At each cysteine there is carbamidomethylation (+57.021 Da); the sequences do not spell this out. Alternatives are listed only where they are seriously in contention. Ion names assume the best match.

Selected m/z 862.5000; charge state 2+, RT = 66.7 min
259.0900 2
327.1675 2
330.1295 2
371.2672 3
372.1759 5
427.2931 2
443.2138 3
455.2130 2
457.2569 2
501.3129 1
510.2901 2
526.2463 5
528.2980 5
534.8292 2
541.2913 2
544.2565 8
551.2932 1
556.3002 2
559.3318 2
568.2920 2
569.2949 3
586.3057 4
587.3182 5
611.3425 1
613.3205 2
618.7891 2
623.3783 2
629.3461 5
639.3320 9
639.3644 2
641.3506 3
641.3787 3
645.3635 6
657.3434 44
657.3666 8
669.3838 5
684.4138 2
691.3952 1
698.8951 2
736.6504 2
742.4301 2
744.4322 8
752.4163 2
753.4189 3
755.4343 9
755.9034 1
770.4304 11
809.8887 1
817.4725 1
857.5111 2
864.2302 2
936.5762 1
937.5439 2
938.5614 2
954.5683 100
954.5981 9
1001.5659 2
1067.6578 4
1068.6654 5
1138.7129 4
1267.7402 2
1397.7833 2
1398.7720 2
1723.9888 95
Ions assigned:
internal EE: 259.0900
internal EEA: 330.1295
internal IEE: 372.1759
internal IEEA: 443.2138
b4: 457.2569
y4: 501.3129
b5-H2O: 568.2920
b5: 586.3057
a6: 629.3461
b6-H2O: 639.3320
y6: 645.3635
b6: 657.3434
y13^2+: 698.8951
a7: 742.4301
y7: 744.4322
b7-H2O: 752.4163
y14^2+: 755.4343
b7: 770.4304
y8: 857.5111
y9-H2O: 936.5762
y9-NH3: 937.5439
y9: 954.5683
y10: 1067.6578
y10 M+1: 1068.6654
y11: 1138.7129
y12: 1267.7402
precursor: 1723.9888
Peptide matches:
1. TIIEEAIPIVSGTKPR 0.99
Theoretical neutral mass: 1722.9880 Da | Matched intensity: 77% | Source protein: Vitellogenin (LOC113039914, A0A6P6J2U4) | Protein positions: 746-761 | Measured neutral mass: 1722.985 Da | Residues the ladder does not order: T1-I2, S11-G12, T13-R16

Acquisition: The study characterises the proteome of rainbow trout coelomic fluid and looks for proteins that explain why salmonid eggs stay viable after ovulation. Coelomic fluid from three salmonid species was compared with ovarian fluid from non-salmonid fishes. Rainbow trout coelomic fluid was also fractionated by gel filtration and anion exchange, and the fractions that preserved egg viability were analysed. Digestion: trypsin. Acquired on timsTOF Pro.